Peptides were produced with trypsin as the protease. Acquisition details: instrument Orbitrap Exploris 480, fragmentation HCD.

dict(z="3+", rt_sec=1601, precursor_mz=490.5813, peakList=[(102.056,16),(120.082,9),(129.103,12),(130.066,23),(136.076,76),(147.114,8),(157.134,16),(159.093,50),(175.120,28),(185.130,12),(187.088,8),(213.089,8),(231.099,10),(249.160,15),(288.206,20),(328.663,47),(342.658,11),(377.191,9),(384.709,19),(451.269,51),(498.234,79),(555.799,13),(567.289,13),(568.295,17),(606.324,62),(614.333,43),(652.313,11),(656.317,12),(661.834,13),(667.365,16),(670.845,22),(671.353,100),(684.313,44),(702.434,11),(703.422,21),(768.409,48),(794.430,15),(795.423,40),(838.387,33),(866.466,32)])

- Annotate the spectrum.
  175.120 → y1
288.206 → y2
451.269 → y3
614.333 → y4
671.353 → y5
768.409 → y6
384.709 → y6(2+)
555.799 → y8(2+)
606.324 → y9(2+)
670.845 → y10(2+)
661.834 → y10-18(2+)
498.234 → b4-18
684.313 → b5-18
342.658 → b5-18(2+)
838.387 → b7-18
102.056 → a1
231.099 → a2
136.076 → immonium Y
159.093 → immonium W

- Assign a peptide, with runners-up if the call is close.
  EETRWPGYYIR 0.99

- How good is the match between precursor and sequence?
  The error is +8.3 ppm relative to the theoretical m/z of 490.5772.

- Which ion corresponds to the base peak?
  The peak at m/z 671.353 is assigned to y5, which represents the last 5 residues (GYYIR), charge 1+.

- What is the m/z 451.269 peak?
  m/z 451.269, ion y3, the last 3 residues (YIR), charge 1+.

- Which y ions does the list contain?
  y1, y2, y3, y4, y5, y6, y8, y9 and y10.